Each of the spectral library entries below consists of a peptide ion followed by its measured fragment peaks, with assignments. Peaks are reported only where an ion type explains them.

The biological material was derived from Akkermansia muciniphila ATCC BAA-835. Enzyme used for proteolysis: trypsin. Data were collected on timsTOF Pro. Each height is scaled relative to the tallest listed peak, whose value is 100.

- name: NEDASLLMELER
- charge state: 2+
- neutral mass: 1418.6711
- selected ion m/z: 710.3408
No.	m/e	RA	annotation
1	790.41	100	y6
2	677.33	92	y5
3	990.52	64	y8
4	359.12	59	b3
5	903.49	58	y7
6	1419.67	55	precursor
7	430.15	32	b4
8	517.19	30	b5
9	546.29	28	y4
10	612.26	24	b6-H2O
11	1176.59	22	y10
12	1061.56	20	y9
13	701.33	20	precursor-H2O^2
14	499.17	16	b5-H2O
15	216.10	13	a2
16	342.09	12	b3-NH3
17	304.16	12	y2
18	743.35	11	b7
19	244.09	11	b2
20	630.27	10	b6
21	602.28	8	a6
22	653.31	8	y11^2
23	417.25	7	y3
24	613.25	7	b6-NH3
25	402.16	5	a4
26	726.32	5	b7-NH3
27	413.13	4	b4-NH3
28	341.11	4	b3-H2O
29	1305.63	4	y11
Confidence: firm, 99%

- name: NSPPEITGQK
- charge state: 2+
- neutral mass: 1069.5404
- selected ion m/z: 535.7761
No.	m/e	RA	annotation
1	869.47	100	y8
2	772.42	45	y7
3	956.51	9	y9
4	675.37	6	y6
5	626.32	4	internal-PEITGQ
6	546.32	3	y5
7	508.20	2	b5-NH3
8	754.41	1	y7-H2O
Confidence: firm, 99%

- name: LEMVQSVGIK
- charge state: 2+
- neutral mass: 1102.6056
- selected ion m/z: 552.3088
No.	m/e	RA	annotation
1	861.48	100	y8
2	631.37	67	y6
3	730.44	54	y7
4	503.32	31	y5
5	990.52	24	y9
6	243.13	23	b2
7	614.35	18	y6-NH3
8	215.14	12	a2
9	374.17	11	b3
10	317.22	7	y3
11	844.41	5	b8
12	260.20	4	y2
13	713.42	4	y7-NH3
14	688.33	4	b6
15	473.24	3	b4
16	613.37	3	y6-H2O
17	973.52	3	y9-NH3
18	416.28	2	y4
19	844.45	2	y8-NH3
20	972.52	2	y9-H2O
21	261.09	2	internal-EM
22	422.73	2	y8-NH3^2
Confidence: firm, 99%